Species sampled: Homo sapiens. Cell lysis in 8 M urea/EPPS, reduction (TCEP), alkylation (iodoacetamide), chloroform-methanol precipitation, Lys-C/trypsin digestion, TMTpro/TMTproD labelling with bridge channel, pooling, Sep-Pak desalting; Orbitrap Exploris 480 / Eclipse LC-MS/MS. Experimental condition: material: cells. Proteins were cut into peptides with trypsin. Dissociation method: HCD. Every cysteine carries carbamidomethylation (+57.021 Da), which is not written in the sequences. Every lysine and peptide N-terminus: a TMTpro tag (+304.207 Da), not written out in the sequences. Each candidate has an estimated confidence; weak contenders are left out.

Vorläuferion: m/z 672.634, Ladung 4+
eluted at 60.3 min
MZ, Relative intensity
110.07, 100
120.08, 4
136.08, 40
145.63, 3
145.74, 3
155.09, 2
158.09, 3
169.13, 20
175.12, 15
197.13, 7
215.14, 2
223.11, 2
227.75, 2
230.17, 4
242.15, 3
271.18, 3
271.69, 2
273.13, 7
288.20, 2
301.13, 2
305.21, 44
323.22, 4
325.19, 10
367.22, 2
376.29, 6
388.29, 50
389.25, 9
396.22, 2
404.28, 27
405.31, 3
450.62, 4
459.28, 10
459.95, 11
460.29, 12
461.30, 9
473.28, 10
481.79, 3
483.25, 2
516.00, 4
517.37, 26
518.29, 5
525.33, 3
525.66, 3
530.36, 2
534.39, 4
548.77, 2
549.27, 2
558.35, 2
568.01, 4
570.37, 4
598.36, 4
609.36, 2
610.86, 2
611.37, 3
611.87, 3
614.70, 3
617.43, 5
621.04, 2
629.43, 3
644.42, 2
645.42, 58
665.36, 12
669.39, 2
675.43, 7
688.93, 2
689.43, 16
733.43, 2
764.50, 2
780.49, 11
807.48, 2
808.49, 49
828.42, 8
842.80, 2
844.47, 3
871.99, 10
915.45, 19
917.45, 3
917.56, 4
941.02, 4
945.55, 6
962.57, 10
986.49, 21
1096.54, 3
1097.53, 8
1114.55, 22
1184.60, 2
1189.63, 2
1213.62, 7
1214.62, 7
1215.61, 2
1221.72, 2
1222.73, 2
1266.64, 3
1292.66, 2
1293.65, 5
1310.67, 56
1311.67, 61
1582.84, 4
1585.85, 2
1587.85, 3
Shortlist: {"VLQYHKPVQASYFETLR": "99%"}
Elemental formula: C113[13C]14H197N27[15N]4O32 | Bonds covered: 16 of 16 | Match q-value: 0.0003 | Taxon: Homo sapiens | Order not fixed by the main ion series: none
Fragment matches: {"110.07": "imm. H", "1311.67": "y11 iso1", "645.42": "b3", "1310.67": "y11", "808.49": "b4", "305.21": "tag ion", "136.08": "imm. Y", "404.28": "b1", "517.37": "b2", "1114.55": "y9", "986.49": "y8", "169.13": "internal PV-CO", "915.45": "y7", "689.43": "b6++", "175.12": "y1", "665.36": "y5", "460.29": "b6+++ iso1", "780.49": "a4", "459.95": "b6+++", "473.28": "b5++", "871.99": "y12++", "325.19": "internal PVQ", "389.25": "y3", "1097.53": "y9-NH3", "828.42": "y6", "1214.62": "y10 iso1", "1213.62": "y10", "273.13": "internal YH-CO", "197.13": "internal PV", "945.55": "b5", "376.29": "a1", "617.43": "a3", "518.29": "y4", "1293.65": "y11-NH3", "570.37": "internal HK", "120.08": "imm. F", "568.01": "b9+++", "525.66": "b8+++ iso1", "1096.54": "y9-H2O", "242.15": "internal LQ", "525.33": "b8+++", "271.18": "y2-NH3", "629.43": "internal KPV", "158.09": "y1-NH3", "1292.66": "y11-H2O", "549.27": "y9-H2O++ iso1", "396.22": "internal PVQA", "288.20": "y2", "301.13": "internal YH", "483.25": "internal PVQAS", "548.77": "y9-H2O++", "530.36": "internal KP", "733.43": "internal YHK", "215.14": "internal TL"}